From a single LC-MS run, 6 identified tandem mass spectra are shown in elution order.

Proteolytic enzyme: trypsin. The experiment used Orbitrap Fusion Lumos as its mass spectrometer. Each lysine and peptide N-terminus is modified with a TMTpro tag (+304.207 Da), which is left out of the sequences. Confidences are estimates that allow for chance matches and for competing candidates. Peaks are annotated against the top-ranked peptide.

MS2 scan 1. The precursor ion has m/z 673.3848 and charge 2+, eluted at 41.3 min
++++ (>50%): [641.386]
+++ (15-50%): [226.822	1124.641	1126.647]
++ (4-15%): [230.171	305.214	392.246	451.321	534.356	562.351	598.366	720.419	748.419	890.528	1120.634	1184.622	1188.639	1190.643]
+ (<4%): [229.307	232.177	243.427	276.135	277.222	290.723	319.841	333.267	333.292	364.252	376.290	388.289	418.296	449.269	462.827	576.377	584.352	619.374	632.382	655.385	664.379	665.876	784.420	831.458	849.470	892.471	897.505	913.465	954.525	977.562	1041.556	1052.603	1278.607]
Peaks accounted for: 305.214 [whole tag]; 364.252 [a1]; 392.246 [b1]; 449.269 [b2]; 451.321 [y1]; 534.356 [a3]; 562.351 [b3]; 619.374 [b4]; 641.386 [p-CH4SO(2+)]; 664.379 [p-H2O(2+)]; 720.419 [a5]; 748.419 [b5]; 784.420 [y4]; 831.458 [b6-CH4SO]; 890.528 [y6-CH4SO]; 897.505 [y5]; 954.525 [y6]
Putative IDs: {"SGLGEM[+15.9949]K": 0.90}

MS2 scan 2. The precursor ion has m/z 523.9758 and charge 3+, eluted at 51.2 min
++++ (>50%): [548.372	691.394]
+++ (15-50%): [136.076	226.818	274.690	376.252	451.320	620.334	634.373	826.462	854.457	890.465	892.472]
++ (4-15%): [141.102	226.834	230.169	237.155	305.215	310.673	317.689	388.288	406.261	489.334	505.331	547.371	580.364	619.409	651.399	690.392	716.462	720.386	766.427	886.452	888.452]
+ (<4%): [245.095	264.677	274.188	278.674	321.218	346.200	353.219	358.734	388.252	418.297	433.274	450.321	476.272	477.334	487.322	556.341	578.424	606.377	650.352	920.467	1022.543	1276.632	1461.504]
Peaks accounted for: 136.076 [Imm-Y]; 274.690 [y2(2+)]; 305.215 [whole tag]; 358.734 [y4(2+)]; 406.261 [b1]; 451.320 [y1]; 477.334 [a2]; 487.322 [b2-H2O]; 505.331 [b2]; 548.372 [y2]; 606.377 [a3]; 619.409 [y3]; 634.373 [b3]; 691.394 [b4]; 716.462 [y4]; 826.462 [a5]; 854.457 [b5]; 1022.543 [b7]
Putative IDs: {"TVEGYPAPK": 0.99}

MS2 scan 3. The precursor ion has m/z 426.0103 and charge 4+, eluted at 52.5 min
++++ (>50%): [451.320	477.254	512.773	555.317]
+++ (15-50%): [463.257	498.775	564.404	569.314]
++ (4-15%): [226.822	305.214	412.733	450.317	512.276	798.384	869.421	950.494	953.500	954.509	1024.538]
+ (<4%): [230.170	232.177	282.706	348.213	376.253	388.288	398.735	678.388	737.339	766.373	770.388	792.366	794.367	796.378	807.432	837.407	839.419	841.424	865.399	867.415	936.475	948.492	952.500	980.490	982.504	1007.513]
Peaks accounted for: 282.706 [y2(2+)]; 305.214 [whole tag]; 348.213 [b3(2+)]; 376.253 [b1]; 412.733 [b4(2+)]; 451.320 [y1]; 477.254 [b5(2+)]; 512.773 [b6(2+)]; 564.404 [y2]; 569.314 [b7(2+)]; 678.388 [b3-NH3]; 807.432 [b4-NH3]; 936.475 [b5-NH3]; 953.500 [b5]; 1007.513 [b6-NH3]; 1024.538 [b6]
Putative IDs: {"AYREEAIIK": 0.99}

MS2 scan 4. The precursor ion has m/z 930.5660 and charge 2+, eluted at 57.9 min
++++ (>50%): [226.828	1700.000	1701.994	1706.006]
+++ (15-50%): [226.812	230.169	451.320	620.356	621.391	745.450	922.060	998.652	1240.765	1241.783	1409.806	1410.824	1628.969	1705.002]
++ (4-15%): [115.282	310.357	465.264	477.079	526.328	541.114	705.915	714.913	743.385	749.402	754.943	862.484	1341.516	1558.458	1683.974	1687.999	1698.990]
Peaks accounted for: 451.320 [y1]; 620.356 [b3]; 749.402 [b4]; 862.484 [b5]; 922.060 [p-NH3(2+)]; 998.652 [y3]; 1240.765 [y5]; 1409.806 [b7]
Putative IDs: {"SLDEIKDK": 0.90}

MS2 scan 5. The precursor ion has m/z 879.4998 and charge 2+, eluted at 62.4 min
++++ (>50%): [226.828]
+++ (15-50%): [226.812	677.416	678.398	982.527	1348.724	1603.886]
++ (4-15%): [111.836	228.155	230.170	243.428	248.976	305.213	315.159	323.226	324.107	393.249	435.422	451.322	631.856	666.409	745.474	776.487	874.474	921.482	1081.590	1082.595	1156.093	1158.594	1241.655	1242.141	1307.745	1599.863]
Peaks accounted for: 305.213 [whole tag]; 451.322 [y1]; 677.416 [y3]; 776.487 [y4]; 982.527 [b7]; 1081.590 [b8]; 1082.595 [b8 M+1]
Putative IDs: {"GYGTLADVPEK": 0.90}

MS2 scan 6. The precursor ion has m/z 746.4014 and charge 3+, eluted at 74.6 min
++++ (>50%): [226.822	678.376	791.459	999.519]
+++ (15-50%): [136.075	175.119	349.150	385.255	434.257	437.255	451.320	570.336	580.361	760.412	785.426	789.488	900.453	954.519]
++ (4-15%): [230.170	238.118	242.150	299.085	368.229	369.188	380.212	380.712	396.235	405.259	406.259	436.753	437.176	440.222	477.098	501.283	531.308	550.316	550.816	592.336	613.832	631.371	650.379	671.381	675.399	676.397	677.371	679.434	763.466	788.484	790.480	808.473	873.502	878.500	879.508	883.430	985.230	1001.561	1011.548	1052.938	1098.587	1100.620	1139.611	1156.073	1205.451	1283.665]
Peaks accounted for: 136.075 [Imm-Y]; 175.119 [y1]; 349.150 [int YGQ]; 368.229 [y3-NH3]; 385.255 [y3]; 406.259 [a1]; 434.257 [b1]; 531.308 [b2]; 570.336 [y5]; 613.832 [y11(2+)]; 650.379 [a3]; 671.381 [y6]; 678.376 [b3]; 763.466 [a4]; 785.426 [y7]; 791.459 [b4]; 883.430 [y8-NH3]; 900.453 [y8]; 954.519 [b5]; 999.519 [y9]; 1011.548 [b6]; 1098.587 [y10]; 1139.611 [b7]; 1283.665 [y12]
Putative IDs: {"EPFLYGQVVDNTGQPIR": 0.99}
Apparently also in the isolation window: TPQELQVM[+15.9949]IAEVEK (3+), giving 451.320 [y1]; 580.361 [y2]; 631.371 [b3]; 679.434 [y3]; 760.412 [b4]; 808.473 [y4]; 873.502 [b5]; 879.508 [y5]; 1001.561 [b6]; 1100.620 [b7]